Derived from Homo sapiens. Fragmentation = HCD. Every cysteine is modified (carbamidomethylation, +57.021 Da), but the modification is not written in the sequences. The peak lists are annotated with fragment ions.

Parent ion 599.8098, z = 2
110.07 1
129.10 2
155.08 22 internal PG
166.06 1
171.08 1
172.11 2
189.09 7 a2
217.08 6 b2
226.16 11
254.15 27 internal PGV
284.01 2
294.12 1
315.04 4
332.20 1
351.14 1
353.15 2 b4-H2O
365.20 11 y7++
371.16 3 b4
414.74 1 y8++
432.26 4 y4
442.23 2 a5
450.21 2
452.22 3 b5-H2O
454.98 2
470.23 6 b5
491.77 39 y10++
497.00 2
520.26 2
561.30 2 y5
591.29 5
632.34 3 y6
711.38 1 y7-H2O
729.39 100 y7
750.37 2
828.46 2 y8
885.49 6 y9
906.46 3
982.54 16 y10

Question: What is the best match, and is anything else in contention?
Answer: SEPGVPAEGLSR
Assignment confidence: 99%
Also possible: none found